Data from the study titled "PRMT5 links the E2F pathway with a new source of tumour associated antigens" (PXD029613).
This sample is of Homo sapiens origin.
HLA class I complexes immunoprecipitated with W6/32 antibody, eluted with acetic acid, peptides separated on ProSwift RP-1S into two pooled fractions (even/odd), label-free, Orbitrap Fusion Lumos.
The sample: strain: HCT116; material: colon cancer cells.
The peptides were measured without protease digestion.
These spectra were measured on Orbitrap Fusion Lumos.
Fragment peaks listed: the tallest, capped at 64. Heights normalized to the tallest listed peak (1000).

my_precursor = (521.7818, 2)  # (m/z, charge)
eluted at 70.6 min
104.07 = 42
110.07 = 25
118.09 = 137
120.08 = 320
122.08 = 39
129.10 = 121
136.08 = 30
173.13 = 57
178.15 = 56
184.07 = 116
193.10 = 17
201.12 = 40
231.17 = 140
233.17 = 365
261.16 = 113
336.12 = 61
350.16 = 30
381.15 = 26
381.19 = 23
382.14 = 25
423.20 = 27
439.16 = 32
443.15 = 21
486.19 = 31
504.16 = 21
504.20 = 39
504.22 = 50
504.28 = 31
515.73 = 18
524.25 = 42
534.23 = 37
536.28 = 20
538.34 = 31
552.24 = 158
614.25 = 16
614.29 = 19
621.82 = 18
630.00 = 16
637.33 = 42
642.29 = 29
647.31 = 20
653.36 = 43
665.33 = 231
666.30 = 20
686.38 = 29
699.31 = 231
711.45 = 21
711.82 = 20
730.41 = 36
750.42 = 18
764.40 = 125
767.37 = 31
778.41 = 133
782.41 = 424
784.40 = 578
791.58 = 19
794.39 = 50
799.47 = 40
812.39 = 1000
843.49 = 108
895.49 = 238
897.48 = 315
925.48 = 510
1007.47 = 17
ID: FLEDHGLLV
Match probability: 0.99
Could also be: none in contention
Chemical formula: C49H75N11O14 | Theoretical neutral mass: 1041.5495 Da | Bonds covered: 8 of 8 | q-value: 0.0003 | From protein: E3 ubiquitin-protein ligase UBR3 (UBR3, Q6ZT12) | Protein's organism: Homo sapiens | Observed mass: 1041.549 Da | Order taken from the database: none
Assignments: 110.07 -> imm. H, 118.09 -> y1, 120.08 -> imm. F, 231.17 -> y2, 233.17 -> a2, 261.16 -> b2, 350.16 -> b6 2+, 382.14 -> EDH internal, 423.20 -> DHGL internal, 439.16 -> EDHG internal, 538.34 -> y5, 614.29 -> a5, 642.29 -> b5, 653.36 -> y6, 699.31 -> b6, 764.40 -> y7-H2O, 782.41 -> y7, 784.40 -> a7, 794.39 -> b7-H2O, 812.39 -> b7, 895.49 -> y8, 897.48 -> a8, 925.48 -> b8